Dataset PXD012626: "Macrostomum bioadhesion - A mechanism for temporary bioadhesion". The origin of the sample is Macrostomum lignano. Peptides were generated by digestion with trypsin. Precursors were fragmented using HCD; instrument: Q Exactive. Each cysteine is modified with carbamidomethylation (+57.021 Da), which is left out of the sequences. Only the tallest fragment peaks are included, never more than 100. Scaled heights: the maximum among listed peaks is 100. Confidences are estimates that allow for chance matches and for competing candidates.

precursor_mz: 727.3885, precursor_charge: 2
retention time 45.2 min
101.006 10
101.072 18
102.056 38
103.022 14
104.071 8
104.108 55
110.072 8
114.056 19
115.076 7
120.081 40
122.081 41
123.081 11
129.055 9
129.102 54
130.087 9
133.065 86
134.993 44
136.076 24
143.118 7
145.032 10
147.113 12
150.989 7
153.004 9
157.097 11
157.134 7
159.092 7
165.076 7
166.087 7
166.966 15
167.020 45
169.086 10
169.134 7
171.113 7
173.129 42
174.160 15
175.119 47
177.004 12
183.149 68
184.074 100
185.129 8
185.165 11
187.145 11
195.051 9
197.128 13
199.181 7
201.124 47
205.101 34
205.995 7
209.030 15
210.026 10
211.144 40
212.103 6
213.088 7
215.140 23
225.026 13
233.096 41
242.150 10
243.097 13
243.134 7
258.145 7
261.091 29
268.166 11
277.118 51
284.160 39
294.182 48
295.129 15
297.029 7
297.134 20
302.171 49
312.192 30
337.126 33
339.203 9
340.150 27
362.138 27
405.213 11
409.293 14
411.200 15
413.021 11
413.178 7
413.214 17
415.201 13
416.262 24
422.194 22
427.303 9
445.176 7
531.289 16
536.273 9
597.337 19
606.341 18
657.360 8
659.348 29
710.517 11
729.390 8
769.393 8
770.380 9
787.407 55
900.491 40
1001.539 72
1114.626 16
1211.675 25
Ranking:
#1 [Acetyl]-AEPLTLQQDIQR (almost certain, 99%)
Mods: acetylation on the N-terminus | Molecular formula: C62H104N18O22 | Calculated monoisotopic mass: 1452.7573 Da | Share of listed intensity explained: 27% | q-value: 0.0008 | Protein's organism: Macrostomum lignano | Neutral mass: 1452.762 Da | Order not fixed by the main ion series: I10-Q11
What each peak is:
y1 +R	175.119
y3 +IQ	416.262
y4 +D	531.289
y5 +Q	659.348
y6 +Q	787.407
y7 +L	900.491
y8 +T	1001.539
y9 +L	1114.626
y10 +P	1211.675
y10^2	606.341
b1 +[Acetyl]-A	114.056
b2 +E	243.097
b3 +P	340.150
y6-18	769.393
y6-17	770.380
y10-18^2	597.337
b5-18	536.273
internal-PLT-18	294.182
internal-PLT	312.192
immonium Q	101.072
immonium E	102.056